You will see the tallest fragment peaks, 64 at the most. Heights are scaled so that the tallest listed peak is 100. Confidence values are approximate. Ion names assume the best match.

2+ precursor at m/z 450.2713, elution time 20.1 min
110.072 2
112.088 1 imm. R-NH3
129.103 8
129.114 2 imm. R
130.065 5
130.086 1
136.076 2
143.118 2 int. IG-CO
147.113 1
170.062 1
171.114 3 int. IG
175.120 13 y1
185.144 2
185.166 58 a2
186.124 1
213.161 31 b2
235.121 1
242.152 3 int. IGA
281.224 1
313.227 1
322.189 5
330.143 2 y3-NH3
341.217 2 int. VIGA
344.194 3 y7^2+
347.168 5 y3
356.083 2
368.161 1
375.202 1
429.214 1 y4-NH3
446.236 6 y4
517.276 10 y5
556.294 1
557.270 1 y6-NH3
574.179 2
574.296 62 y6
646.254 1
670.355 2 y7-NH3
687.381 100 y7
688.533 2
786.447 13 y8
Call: IVIGAVGDR [0.99]
Modified residues: none
Chemical formula: C39H70N12O12
Share of listed intensity explained: 89%
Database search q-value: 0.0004
Measured neutral mass: 898.528 Da
Order not fixed by the main ion series: G7-D8

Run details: Organism of origin: Desulfofundulus sp. TPOSR. Sample conditions: strain: TPOSR (DSM 110707); genome: GCF_011393055.1; material: cells; treatment: lactate (20 mM) as electron donor; time: mid-exponential phase. The enzyme used for digestion was trypsin. Instrument = Orbitrap Exploris 480; fragmentation = HCD.